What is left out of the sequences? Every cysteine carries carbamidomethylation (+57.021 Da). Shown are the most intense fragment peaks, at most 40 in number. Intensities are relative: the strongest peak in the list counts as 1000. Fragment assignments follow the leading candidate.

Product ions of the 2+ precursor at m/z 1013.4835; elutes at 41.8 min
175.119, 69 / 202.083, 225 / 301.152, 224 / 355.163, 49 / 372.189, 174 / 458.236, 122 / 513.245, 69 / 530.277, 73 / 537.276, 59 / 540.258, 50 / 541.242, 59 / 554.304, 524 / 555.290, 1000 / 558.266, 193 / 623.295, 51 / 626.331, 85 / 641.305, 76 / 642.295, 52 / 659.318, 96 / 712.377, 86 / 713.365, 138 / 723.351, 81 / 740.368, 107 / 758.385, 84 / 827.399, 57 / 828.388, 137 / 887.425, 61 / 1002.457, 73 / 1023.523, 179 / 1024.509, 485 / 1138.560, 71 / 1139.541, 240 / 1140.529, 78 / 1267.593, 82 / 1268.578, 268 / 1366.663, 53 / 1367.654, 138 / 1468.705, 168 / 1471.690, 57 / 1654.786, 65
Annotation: y1 (175.119), y4 (458.236), y5 (555.290), y6 (626.331), y7 (713.365), y8 (828.388), y10 (1024.509), y11 (1139.541), y12 (1268.578), y13 (1367.654), y14 (1468.705), y15 (1654.786), b2 (202.083), b3 (301.152), b4 (372.189), b5 (558.266), b6 (659.318), b7 (758.385), b8 (887.425), b9 (1002.457), b14 (1471.690), b4-NH3 (355.163), b5-H2O (540.258), b5-NH3 (541.242), b6-H2O (641.305), b6-NH3 (642.295), b7-H2O (740.368), a5 (530.277)
Matches: {"SNVAWTVEDPVDSAPPGQ[Deamidated]R": "near certain, 99%"}
Elemental formula: C87H132N24O32; Monoisotopic mass: 2024.9439 Da; Error: +4.2 ppm; Share of listed intensity explained: 77%; Cleavages seen: 14 of 18; From protein: Mitotic interactor and substrate of PLK1 (MISP, Q8IVT2); Position in protein: 614-632; Neutral mass: 2024.952 Da

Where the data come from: The sample material stems from Homo sapiens. Which fragmentation method? HCD.